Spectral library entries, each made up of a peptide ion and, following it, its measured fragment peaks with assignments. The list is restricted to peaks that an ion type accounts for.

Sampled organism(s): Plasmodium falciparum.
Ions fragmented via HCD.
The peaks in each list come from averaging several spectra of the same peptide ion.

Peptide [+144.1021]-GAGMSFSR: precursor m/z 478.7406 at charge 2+
> 145.1072  97.8 = whole tag
> 158.0923  35.1 = y1-NH3+
> 174.1336  14.7 = a1+
> 175.1189  25.9 = y1+
> 245.1249  13.8 = y2-NH3+
> 273.1686  12.6 = b2+
> 330.1898  52.3 = b3+
> 392.1924  10.5 = y3-NH3+
> 409.2200  17.8 = y3+
> 433.2358  40.8 = a4+
> 461.2304  49.3 = b4+
> 469.7359  68.4 = precursor-H2O++
> 496.2519  50.6 = y4+
> 520.2675  19.9 = a5+
> 530.2522  100.0 = b5-H2O+
> 548.2618  81.1 = b5+
> 627.2930  22.1 = y5+
> 667.3367  32.3 = a6+
> 677.3220  33.9 = b6-H2O+
> 684.3085  78.4 = y6+
> 695.3292  18.8 = b6+
> 755.3505  96.0 = y7+
> 764.3515  13.6 = b7-H2O+
> 782.3619  17.9 = b7+
Confidence in the match: confident, 99%

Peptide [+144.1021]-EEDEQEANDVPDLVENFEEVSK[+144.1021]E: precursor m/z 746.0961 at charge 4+
> 130.0474  7.3 = y1-H2O+
> 145.1062  24.4 = whole tag
> 148.0569  4.5 = y1+
> 185.0893  21.8 = int PD-CO
> 185.1605  6.8 = int LV-CO
> 186.0828  10.7 = int AN
> 187.1033  6.5 = int VS
> 201.1204  17.2 = int DL-CO
> 202.0791  10.9 = int ND-CO
> 213.0838  100.0 = int PD
> 213.1546  4.9 = int LV
> 226.0788  13.9 = int EN-H2O
> 229.1150  17.7 = int DL
> 230.0738  29.8 = int ND
> 234.1183  7.1 = int NF-CO
> 240.0934  5.3 = int EQ-H2O
> 241.0783  19.9 = int EE-H2O
> 244.0893  16.4 = int EN
> 246.1511  7.4 = a1+
> 249.1175  5.5 = int FE-CO
> 258.1040  7.0 = int EQ
> 259.0868  8.3 = int EE
> 262.1126  6.5 = int NF
> 274.1457  16.7 = b1+
> 277.1119  8.8 = int FE
> 301.1101  16.6 = int AND
> 312.1486  6.5 = int DVP
> 326.1665  79.9 = int PDL
> 329.1398  5.7 = int QEA
> 342.2188  8.2 = int SK[+144.1021]-H2O
> 343.1569  10.1 = int VEN
> 360.2289  12.7 = int SK[+144.1021]
> 373.1447  4.6 = int ENF-H2O
> 391.1539  7.3 = int ENF
> 402.2387  6.5 = y2-H2O+
> 403.1880  17.8 = b2+
> 406.1531  4.5 = int FEE
> 420.2522  42.4 = y2+
> 425.2345  22.1 = int VPDL
> 489.2702  6.6 = y3-H2O+
> 500.2023  6.0 = b3-H2O+
> 507.2840  95.7 = y3+
> 518.2161  74.2 = b3+
> 554.2764  13.9 = y8-H2O++
> 588.3382  7.2 = y4-H2O+
> 606.3527  41.1 = y4+
> 619.2624  9.7 = a4+
> 647.2580  58.5 = b4+
> 668.3187  8.2 = y10-H2O++
> 717.3833  14.2 = y5-H2O+
> 735.3944  33.2 = y5+
> 775.3165  63.0 = b5+
> 846.4222  7.6 = y6-H2O+
> 864.4362  26.0 = y6+
> 887.3319  6.1 = b6-NH3+
> 904.3600  49.1 = b6+
> 975.3956  19.1 = b7+
> 1011.5018  9.6 = y7+
> 1125.5464  8.5 = y8+
> 1187.4373  6.0 = b9-NH3+
> 1204.4641  33.6 = b9+
> 1254.5854  9.2 = y9+
> 1303.5294  8.6 = b10+
Confidence in the match: confident, 99%

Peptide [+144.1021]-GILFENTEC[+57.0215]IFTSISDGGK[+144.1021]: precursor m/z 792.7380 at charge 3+
> 133.0425  26.7 = immonium C(cam)
> 145.1074  25.9 = whole tag
> 173.1278  13.2 = int SI-CO
> 183.1121  4.6 = int SI-H2O
> 198.0865  9.5 = int NT-H2O
> 201.1225  10.9 = int SI
> 202.1284  9.0 = b1+
> 213.0862  9.7 = int TE-H2O
> 216.0970  13.0 = int NT
> 221.1276  6.2 = int FT-CO
> 226.0813  5.4 = int EN-H2O
> 231.0964  4.5 = int TE
> 231.1116  8.4 = int FT-H2O
> 233.1639  8.5 = int LF-CO
> 244.0918  6.8 = int EN
> 246.1259  17.2 = int C[+57.0215]I-CO
> 249.1222  9.4 = int FT
> 261.1584  6.2 = int LF
> 274.1207  8.4 = int C[+57.0215]I
> 277.1170  4.0 = int FE
> 287.2186  12.1 = a2+
> 290.0792  4.5 = int EC[+57.0215]
> 291.2137  100.0 = y1+
> 315.2135  30.8 = b2+
> 348.2350  26.7 = y2+
> 400.3026  12.4 = a3+
> 428.2977  67.7 = b3+
> 502.2698  5.3 = y4-H2O+
> 520.2832  32.6 = y4+
> 547.3707  12.5 = a4+
> 575.3657  36.8 = b4+
> 589.3048  8.3 = y5-H2O+
> 607.3149  85.2 = y5+
> 676.4118  7.8 = a5+
> 704.4080  44.3 = b5+
> 720.3995  20.6 = y6+
> 807.4304  27.9 = y7+
> 818.4505  29.3 = b6+
> 901.4857  10.3 = b7-H2O+
> 908.4775  20.0 = y8+
> 919.4984  14.3 = b7+
> 1030.5315  6.6 = b8-H2O+
> 1037.5349  4.3 = y9-H2O+
> 1048.5397  21.4 = b8+
> 1055.5452  12.2 = y9+
> 1180.5735  4.8 = a9+
> 1208.5682  15.1 = b9+
Confidence in the match: confident, 99%

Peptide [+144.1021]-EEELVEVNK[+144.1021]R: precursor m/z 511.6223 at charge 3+
> 145.1083  40.0 = whole tag
> 158.0927  8.6 = y1-NH3+
> 175.1193  56.2 = y1+
> 241.0825  27.5 = int EE-H2O
> 246.1572  23.8 = a1+
> 259.0930  38.6 = int EE
> 274.1525  28.8 = b1+
> 322.2047  3.7 = y4-NH3++
> 330.7181  79.7 = y4++
> 375.2014  7.3 = a2+
> 386.2338  4.1 = y5-H2O++
> 387.2492  8.7 = int NK[+144.1021]
> 395.2394  14.8 = y5++
> 403.1957  24.8 = b2+
> 444.7741  21.8 = y6++
> 447.3170  6.8 = y2+
> 501.3178  30.4 = y7++
> 504.2441  11.7 = a3+
> 505.6205  14.5 = precursor-H2O+++
> 532.2387  100.0 = b3+
> 544.3337  18.9 = y3-NH3+
> 556.8323  7.9 = y8-H2O++
> 561.3611  22.6 = y3+
> 565.8379  19.5 = y8++
> 617.3284  11.8 = a4+
> 621.3525  10.7 = y9-H2O++
> 630.3593  26.2 = y9++
> 643.4023  10.5 = y4-NH3+
> 645.3228  74.1 = b4+
> 660.4297  30.8 = y4+
> 744.3881  17.9 = b5+
> 771.4610  6.2 = y5-H2O+
> 772.4476  13.7 = y5-NH3+
> 789.4727  50.2 = y5+
> 871.5145  5.8 = y6-NH3+
> 873.4351  14.3 = b6+
> 888.5416  30.4 = y6+
> 1001.6242  11.8 = y7+
Confidence in the match: confident, 99%

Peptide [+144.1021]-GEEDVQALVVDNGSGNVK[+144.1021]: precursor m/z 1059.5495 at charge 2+
> 145.1089  14.3 = whole tag
> 291.2163  49.5 = y1+
> 331.1747  5.7 = b2+
> 386.1677  10.1 = int VDNG
> 390.2845  13.6 = y2+
> 504.3270  4.6 = y3+
> 561.3489  6.5 = y4+
> 575.2446  100.0 = b4+
> 674.3135  25.8 = b5+
> 705.4025  5.0 = y6+
> 774.3777  4.6 = a6+
> 802.3688  42.5 = b6+
> 819.4429  18.5 = y7+
> 873.4102  33.9 = b7+
> 934.4688  19.3 = y8+
> 986.4930  18.6 = b8+
> 1033.5387  17.1 = y9+
> 1132.6056  10.8 = y10+
> 1245.6926  4.4 = y11+
Confidence in the match: confident, 99%